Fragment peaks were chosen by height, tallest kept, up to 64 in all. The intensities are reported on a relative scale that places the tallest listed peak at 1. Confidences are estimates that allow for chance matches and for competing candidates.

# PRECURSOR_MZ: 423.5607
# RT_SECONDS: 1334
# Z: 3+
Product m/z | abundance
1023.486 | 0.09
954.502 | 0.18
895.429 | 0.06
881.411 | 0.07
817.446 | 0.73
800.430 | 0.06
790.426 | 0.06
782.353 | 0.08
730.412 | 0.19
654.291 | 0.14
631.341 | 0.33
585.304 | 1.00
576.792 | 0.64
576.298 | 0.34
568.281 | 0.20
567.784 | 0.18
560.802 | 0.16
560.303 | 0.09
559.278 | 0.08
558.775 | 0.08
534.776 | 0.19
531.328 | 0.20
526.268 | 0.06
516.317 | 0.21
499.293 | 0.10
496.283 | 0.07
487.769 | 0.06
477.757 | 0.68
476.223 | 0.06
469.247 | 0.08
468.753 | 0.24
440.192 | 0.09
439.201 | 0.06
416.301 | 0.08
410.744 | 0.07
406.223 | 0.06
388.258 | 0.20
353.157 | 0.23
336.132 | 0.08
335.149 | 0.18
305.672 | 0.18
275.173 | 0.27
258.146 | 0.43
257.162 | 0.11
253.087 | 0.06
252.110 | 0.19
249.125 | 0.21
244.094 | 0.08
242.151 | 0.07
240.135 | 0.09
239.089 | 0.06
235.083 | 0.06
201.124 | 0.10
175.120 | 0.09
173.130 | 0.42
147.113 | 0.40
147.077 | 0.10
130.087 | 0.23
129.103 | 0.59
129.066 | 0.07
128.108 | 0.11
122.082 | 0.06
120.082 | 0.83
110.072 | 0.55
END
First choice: VTNHSVDQLQK
ID confidence: 99%
Modifications: none
Elemental formula: C53H89N17O19
Theoretical neutral mass: 1267.6521 Da
Explained intensity: 70%
Backbone bonds with an ion: 10 of 10
From protein: 55 kDa erythrocyte membrane protein (MPP1, Q00013)
Protein positions: 125-135
Species: Homo sapiens
Neutral mass: 1267.660 Da
Annotation:
* 110.072 = immonium H
* 129.103 = y1-H2O
* 130.087 = y1-NH3
* 147.113 = y1
* 173.130 = a2
* 201.124 = b2
* 242.151 = QL internal
* 244.094 = DQ internal
* 252.110 = NH internal
* 257.162 = y2-H2O
* 258.146 = y2-NH3
* 275.173 = y2
* 335.149 = TNH-H2O internal
* 353.157 = TNH internal
* 388.258 = y3
* 440.192 = TNHS internal
* 468.753 = y8-H2O²⁺
* 469.247 = y8-NH3²⁺
* 477.757 = y8²⁺
* 499.293 = y4-NH3
* 516.317 = y4
* 526.268 = y9-NH3²⁺
* 534.776 = y9²⁺
* 576.298 = y10-H2O²⁺
* 576.792 = y10-NH3²⁺
* 585.304 = y10²⁺
* 631.341 = y5
* 730.412 = y6
* 817.446 = y7
* 881.411 = b8
* 954.502 = y8

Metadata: The sample comes from Homo sapiens. Fragmented by HCD.